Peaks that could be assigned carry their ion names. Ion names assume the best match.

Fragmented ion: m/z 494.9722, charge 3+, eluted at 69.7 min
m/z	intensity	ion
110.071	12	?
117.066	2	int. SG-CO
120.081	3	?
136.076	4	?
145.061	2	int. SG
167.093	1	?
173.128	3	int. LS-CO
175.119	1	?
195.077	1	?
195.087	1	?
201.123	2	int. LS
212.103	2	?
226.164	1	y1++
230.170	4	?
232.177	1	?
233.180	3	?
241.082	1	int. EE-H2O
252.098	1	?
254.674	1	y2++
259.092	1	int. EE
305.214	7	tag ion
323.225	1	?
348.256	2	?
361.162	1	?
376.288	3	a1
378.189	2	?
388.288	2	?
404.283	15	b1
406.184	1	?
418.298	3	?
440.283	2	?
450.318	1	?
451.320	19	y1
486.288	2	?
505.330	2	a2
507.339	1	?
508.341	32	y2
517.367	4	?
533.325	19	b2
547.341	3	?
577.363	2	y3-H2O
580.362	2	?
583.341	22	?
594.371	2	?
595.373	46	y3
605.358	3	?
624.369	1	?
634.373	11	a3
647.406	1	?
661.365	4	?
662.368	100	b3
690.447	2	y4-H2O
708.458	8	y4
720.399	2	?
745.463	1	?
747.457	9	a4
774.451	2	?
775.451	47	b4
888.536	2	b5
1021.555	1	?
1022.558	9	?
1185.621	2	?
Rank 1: (+304.21)-VEEILSGK(+304.21)
ID confidence: 99%
Competing matches: nothing close
Mods: a TMTpro tag on the N-terminus and a TMTpro tag on K8
Elemental formula: C54[13C]14H117N11[15N]4O20
Calculated monoisotopic mass: 1481.8950 Da
Precursor mass error: -0.2 ppm
Bond coverage: 7 of 7
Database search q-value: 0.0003
Source protein: Fatty acyl-CoA reductase 1 (Far1, Q66H50)
Organism: Rattus norvegicus
Observed mass: 1481.895 Da
Residues whose order the peaks leave open: none

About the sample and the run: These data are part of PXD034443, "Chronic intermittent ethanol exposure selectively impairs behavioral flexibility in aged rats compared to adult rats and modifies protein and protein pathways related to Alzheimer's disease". Source species: Rattus norvegicus. Sample conditions: material: hippocampus; time: aged (70 weeks old at start); tmt mix: ethanol gavage and water gavage rats; fraction: 17. Enzymatic digestion was performed using trypsin. MS used: Q Exactive HF.